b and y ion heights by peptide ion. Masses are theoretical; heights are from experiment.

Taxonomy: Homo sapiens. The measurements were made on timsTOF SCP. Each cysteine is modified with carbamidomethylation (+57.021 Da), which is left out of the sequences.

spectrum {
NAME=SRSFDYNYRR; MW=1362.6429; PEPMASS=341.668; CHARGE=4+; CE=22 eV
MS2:
  244.140 ... 272 (b2)
  247.645 ... 787 (y3^2+)
  304.667 ... 1000 (y4^2+)
  331.172 ... 359 (b3)
  331.220 ... 612 (y2)
  386.198 ... 971 (y5^2+)
  443.712 ... 592 (y6^2+)
  478.241 ... 553 (b4)
  494.283 ... 427 (y3)
  593.268 ... 417 (b5)
  608.326 ... 553 (y4)
}

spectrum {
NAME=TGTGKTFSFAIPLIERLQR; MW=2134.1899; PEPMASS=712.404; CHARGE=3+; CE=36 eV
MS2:
  260.124 ... 591 (b3)
  303.178 ... 402 (y2)
  317.146 ... 242 (b4)
  351.206 ... 151 (y5^2+)
  416.262 ... 409 (y3)
  445.241 ... 447 (b5)
  464.232 ... 189 (b9^2+)
  512.817 ... 515 (y8^2+)
  546.288 ... 151 (b6)
  569.359 ... 576 (y9^2+)
  572.363 ... 1000 (y4)
  604.877 ... 659 (y10^2+)
  678.411 ... 447 (y11^2+)
  693.357 ... 182 (b7)
  721.928 ... 826 (y12^2+)
  795.462 ... 515 (y13^2+)
  845.986 ... 591 (y14^2+)
  927.573 ... 220 (y7)
  938.544 ... 720 (y16^2+)
  981.046 ... 295 (b18^2+)
  1024.626 ... 341 (y8)
  1111.578 ... 144 (b11)
  1208.747 ... 424 (y10)
}

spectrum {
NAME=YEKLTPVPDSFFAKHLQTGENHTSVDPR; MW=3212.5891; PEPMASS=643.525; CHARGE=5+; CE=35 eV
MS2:
  272.172 ... 1000 (y2)
  293.113 ... 184 (b2)
  366.700 ... 426 (b6^2+)
  387.199 ... 110 (y3)
  416.234 ... 187 (b7^2+)
  421.208 ... 129 (b3)
  486.267 ... 145 (y4)
  522.274 ... 145 (b9^2+)
  534.292 ... 158 (b4)
  573.299 ... 197 (y5)
  635.340 ... 845 (b5)
  670.813 ... 319 (y12^2+)
  674.347 ... 264 (y6)
  732.393 ... 274 (b6)
  831.461 ... 174 (b7)
  895.451 ... 245 (y16^2+)
  1001.525 ... 35 (b17^2+)
  1043.541 ... 206 (b9)
  1111.513 ... 94 (y10)
  1145.081 ... 213 (b20^2+)
  1212.560 ... 84 (y11)
  1340.619 ... 184 (y12)
}

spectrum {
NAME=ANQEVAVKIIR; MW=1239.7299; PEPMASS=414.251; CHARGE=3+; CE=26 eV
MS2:
  314.729 ... 1000 (y5^2+)
  350.247 ... 959 (y6^2+)
  401.287 ... 753 (y3)
  443.188 ... 849 (b4)
  464.303 ... 438 (y8^2+)
  529.382 ... 767 (y4)
  542.257 ... 493 (b5)
  628.450 ... 603 (y5)
  699.488 ... 877 (y6)
  798.556 ... 562 (y7)
  927.599 ... 452 (y8)
}

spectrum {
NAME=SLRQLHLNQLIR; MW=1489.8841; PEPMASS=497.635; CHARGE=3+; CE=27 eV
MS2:
  357.224 ... 512 (b3)
  368.217 ... 829 (b6^2+)
  401.287 ... 829 (y3)
  424.759 ... 866 (b7^2+)
  485.283 ... 439 (b4)
  529.346 ... 768 (y4)
  545.809 ... 963 (b9^2+)
  598.367 ... 756 (b5)
  643.389 ... 792 (y5)
  645.891 ... 622 (y10^2+)
  735.426 ... 390 (b6)
  756.473 ... 1000 (y6)
  893.532 ... 122 (y7)
}

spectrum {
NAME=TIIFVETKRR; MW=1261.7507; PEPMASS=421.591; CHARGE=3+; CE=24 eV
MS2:
  331.220 ... 110 (y2)
  394.741 ... 309 (y6^2+)
  468.275 ... 302 (y7^2+)
  524.817 ... 1000 (y8^2+)
  560.363 ... 230 (y4)
  689.405 ... 170 (y5)
  788.474 ... 124 (y6)
}

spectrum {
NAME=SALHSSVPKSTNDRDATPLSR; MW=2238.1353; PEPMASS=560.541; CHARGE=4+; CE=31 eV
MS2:
  272.160 ... 398 (b3)
  409.219 ... 449 (b4)
  458.254 ... 804 (y8^2+)
  472.288 ... 348 (y4)
  496.251 ... 94 (b5)
  572.789 ... 181 (y10^2+)
  583.283 ... 167 (b6)
  623.313 ... 638 (y11^2+)
  644.373 ... 739 (y6)
  666.829 ... 812 (y12^2+)
  682.352 ... 304 (b7)
  730.876 ... 398 (y13^2+)
  779.403 ... 1000 (y14^2+)
  779.405 ... 130 (b8)
}

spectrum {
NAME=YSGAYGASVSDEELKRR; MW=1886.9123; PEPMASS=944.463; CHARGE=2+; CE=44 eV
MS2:
  308.124 ... 954 (b3)
  379.161 ... 662 (b4)
  670.283 ... 1000 (b7)
  830.484 ... 831 (y6)
  1058.443 ... 415 (b11)
  1346.702 ... 677 (y12)
}